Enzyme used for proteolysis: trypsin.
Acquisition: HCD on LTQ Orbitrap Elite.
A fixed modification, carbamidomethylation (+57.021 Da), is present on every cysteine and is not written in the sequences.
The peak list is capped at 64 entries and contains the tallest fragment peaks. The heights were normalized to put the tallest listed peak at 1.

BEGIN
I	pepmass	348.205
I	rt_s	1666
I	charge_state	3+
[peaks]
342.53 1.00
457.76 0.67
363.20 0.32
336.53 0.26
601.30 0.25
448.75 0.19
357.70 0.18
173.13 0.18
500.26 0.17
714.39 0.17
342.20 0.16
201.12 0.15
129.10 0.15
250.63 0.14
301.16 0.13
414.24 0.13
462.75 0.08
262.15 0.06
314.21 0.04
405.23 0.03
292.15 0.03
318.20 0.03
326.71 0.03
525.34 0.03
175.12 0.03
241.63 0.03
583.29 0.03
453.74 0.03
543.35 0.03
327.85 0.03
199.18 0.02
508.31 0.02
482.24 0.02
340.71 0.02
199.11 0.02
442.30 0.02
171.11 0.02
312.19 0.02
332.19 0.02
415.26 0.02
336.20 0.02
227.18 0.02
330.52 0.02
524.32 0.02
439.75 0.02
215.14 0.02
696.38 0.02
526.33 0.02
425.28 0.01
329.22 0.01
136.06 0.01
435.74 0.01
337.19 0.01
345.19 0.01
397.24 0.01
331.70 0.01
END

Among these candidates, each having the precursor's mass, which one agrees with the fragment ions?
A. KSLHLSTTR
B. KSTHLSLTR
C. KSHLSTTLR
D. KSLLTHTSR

The answer is D, KSLLTHTSR.

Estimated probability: 99%
Ion assignments:
- internal SL-CO, 173.13
- y1, 175.12
- b2-NH3, 199.11
- internal LL-CO, 199.18
- internal SL, 201.12
- internal LT, 215.14
- internal LL, 227.18
- y4-H2O 2+, 241.63
- y4 2+, 250.63
- y2, 262.15
- y5-H2O 2+, 292.15
- y5 2+, 301.16
- b3-NH3, 312.19
- internal SLL, 314.21
- b3, 329.22
- b6-H2O 2+, 331.70
- b6-NH3 2+, 332.19
- b6 2+, 340.71
- p-H2O 3+, 342.20
- p-NH3 3+, 342.53
- y3-H2O, 345.19
- y6 2+, 357.70
- y3, 363.20
- y7-H2O 2+, 405.23
- y7 2+, 414.24
- internal SLLT, 415.26
- b4-NH3, 425.28
- b4, 442.30
- y8-H2O 2+, 448.75
- y8 2+, 457.76
- y4-H2O, 482.24
- y4, 500.26
- b5-H2O, 525.34
- b5, 543.35
- y5-H2O, 583.29
- y5, 601.30
- y6-H2O, 696.38
- y6, 714.39